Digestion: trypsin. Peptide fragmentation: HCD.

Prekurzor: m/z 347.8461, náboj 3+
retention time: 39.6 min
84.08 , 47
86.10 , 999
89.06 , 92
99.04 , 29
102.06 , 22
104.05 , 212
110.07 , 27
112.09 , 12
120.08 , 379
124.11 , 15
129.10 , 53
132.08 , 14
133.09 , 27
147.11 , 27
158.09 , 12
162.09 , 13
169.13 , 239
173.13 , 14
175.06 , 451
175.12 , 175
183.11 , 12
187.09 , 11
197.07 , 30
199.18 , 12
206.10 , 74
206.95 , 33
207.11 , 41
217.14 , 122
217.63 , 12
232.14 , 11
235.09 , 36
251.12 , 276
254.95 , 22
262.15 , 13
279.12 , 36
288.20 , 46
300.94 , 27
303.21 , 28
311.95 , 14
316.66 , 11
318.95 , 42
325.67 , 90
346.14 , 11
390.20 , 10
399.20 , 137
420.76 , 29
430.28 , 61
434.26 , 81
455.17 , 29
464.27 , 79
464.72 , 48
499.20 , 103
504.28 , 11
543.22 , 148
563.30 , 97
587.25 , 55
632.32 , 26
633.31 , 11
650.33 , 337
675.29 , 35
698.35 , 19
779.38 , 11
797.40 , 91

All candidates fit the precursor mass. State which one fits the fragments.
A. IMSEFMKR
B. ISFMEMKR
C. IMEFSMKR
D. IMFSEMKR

Best fit: D
b and y ions that find a matching peak: 7 for A, 6 for B, 7 for C and 10 for D.

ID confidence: 0.99
Annotation: 175.12 [y1] | 303.21 [y2] | 434.26 [y3] | 217.63 [y3++] | 563.30 [y4] | 650.33 [y5] | 325.67 [y5++] | 797.40 [y6] | 399.20 [y6++] | 464.72 [y7++] | 158.09 [y1-NH3] | 632.32 [y5-H2O] | 316.66 [y5-H2O++] | 390.20 [y6-H2O++] | 217.14 [a2] | 251.12 [internal-MF-CO] | 279.12 [internal-MF] | 84.08 [imm K-NH3] | 86.10 [imm L/I] | 102.06 [imm E] | 104.05 [imm M] | 112.09 [imm R-NH3] | 120.08 [imm F]